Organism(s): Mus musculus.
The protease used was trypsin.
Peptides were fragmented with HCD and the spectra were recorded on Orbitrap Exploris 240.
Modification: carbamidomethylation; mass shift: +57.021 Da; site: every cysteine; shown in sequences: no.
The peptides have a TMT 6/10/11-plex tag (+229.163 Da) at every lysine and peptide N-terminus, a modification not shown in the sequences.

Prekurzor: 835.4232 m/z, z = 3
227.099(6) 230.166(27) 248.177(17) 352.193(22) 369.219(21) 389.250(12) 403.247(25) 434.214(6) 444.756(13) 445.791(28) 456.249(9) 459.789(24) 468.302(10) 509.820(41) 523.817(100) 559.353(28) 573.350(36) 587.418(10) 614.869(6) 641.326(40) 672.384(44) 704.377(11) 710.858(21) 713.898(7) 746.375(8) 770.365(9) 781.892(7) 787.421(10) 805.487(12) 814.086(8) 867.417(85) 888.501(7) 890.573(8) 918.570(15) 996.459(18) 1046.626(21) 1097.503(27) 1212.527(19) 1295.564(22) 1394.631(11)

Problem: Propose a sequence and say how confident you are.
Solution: KMSLQVM(ox)DTEPEGQSPPR
Match probability: 99%

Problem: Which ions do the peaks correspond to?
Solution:
- int EP, 227.099
- intact tag, 230.166
- y3-17, 352.193
- y3, 369.219
- b3^2+, 403.247
- y8^2+, 434.214
- y4, 456.249
- b4^2+, 459.789
- b5^2+, 523.817
- b6^2+, 573.350
- b1, 587.418
- y6, 641.326
- b8^2+, 704.377
- y7, 770.365
- b3, 805.487
- precursor-64^3+, 814.086
- y8, 867.417
- a4, 890.573
- b4, 918.570
- y9, 996.459
- b5, 1046.626
- y10, 1097.503
- y11, 1212.527
- y12-64, 1295.564
- y13-64, 1394.631